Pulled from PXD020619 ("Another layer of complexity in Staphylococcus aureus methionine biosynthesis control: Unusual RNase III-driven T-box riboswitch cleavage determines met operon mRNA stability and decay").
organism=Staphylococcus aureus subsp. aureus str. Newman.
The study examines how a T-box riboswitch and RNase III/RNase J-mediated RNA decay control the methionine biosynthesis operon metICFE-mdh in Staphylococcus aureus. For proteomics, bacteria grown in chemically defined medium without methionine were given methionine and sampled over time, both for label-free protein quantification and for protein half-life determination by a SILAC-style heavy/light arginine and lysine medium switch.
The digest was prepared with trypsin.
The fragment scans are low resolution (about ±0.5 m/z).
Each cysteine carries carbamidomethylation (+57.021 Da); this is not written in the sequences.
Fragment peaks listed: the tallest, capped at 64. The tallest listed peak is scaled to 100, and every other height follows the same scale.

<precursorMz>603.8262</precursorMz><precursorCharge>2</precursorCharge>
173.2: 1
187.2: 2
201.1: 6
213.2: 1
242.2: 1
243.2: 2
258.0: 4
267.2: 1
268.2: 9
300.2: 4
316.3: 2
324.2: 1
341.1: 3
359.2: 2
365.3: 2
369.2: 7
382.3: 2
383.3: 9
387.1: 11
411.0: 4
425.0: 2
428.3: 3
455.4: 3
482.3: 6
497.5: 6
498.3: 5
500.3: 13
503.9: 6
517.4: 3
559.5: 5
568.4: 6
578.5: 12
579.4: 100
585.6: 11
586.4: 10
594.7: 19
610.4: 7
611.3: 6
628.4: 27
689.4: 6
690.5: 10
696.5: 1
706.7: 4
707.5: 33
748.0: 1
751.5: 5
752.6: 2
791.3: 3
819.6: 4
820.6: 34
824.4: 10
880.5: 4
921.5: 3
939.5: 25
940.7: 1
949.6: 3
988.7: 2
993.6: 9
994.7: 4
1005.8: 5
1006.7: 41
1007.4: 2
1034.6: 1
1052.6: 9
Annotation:
268.2 y2
383.3 y3
579.4 y5
707.5 y6
820.6 y7
411.0 y7^2
949.6 y8
1006.7 y9
503.9 y9^2
568.4 y10^2
201.1 b2
258.0 b3
387.1 b4
500.3 b5
628.4 b6
824.4 b8
939.5 b9
1052.6 b10
689.4 y6-18
690.5 y6-17
369.2 b4-18
610.4 b6-18
921.5 b9-18
173.2 a2
594.7 p-18^2
Possible sequences:
1. AEGELQPVDIK[+8.0142] (prob. 99%)
PTMs: a heavy SILAC label on K11
Chemical formula: C46[13C]6H87N11[15N]2O19
Theoretical neutral mass: 1205.6383 Da
Error: -0.4 ppm
Bond coverage: 9 of 10
Protein match: UDP-N-acetylglucosamine 1-carboxyvinyltransferase 1 (murA1, Q931H5)
Residues: 288-298
Observed mass: 1205.638 Da
Order not fixed by the main ion series: P7-V8